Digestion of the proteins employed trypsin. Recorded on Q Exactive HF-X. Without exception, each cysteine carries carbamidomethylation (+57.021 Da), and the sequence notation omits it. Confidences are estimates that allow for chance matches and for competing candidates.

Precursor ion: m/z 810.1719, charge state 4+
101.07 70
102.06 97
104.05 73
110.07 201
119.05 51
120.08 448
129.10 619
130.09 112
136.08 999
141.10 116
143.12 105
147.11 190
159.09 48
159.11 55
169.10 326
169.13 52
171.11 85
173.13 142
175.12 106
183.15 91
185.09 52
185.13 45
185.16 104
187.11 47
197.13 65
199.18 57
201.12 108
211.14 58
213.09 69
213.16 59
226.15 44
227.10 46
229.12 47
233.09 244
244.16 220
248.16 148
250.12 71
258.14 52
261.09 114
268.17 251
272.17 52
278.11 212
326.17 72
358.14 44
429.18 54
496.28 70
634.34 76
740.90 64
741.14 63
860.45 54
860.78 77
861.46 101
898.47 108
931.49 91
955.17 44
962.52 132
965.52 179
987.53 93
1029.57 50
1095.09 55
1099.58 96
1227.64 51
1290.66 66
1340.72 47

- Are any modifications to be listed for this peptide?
  Nope.

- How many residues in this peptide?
  28 residues long.

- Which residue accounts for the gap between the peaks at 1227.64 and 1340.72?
  The difference is 113.08, which corresponds to leucine or isoleucine (L/I), residue mass 113.08.

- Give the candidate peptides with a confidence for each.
  1) YNPAVIDFEMKPIHEILQHTNLGSLETK: firm

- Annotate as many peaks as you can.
  Q immonium (101.07); E immonium (102.06); M immonium (104.05); H immonium (110.07); F immonium (120.08); y1-H2O (129.10); y1-NH3 (130.09); Y immonium (136.08); PA-CO internal (141.10); AV-CO internal (143.12); y1 (147.11); PA internal (169.10); AV internal (171.11); SL-CO internal (173.13); PI-CO internal (183.15); VI-CO internal (185.16); SL internal (201.12); PI internal (211.14); VI internal (213.16); KP internal (226.15); ID internal (229.12); y2 (248.16); a2 (250.12); LGS internal (258.14); b2-NH3 (261.09); PAV internal (268.17); b2 (278.11); b3-NH3 (358.14); b4-NH3 (429.18); PAVID internal (496.28); y6 (634.34); y26^4 (740.90); y26^4 isotope (741.14); y15^2 (860.45); y22^3 (860.78); y8 (861.46); y23^3 (898.47); y24^3 (931.49); y25^3 (955.17); y9 (962.52); y17^2 (965.52); y26^3 (987.53); y18^2 (1029.57); y19^2 (1095.09); y10 (1099.58); y11 (1227.64); y22^2 (1290.66); y12 (1340.72)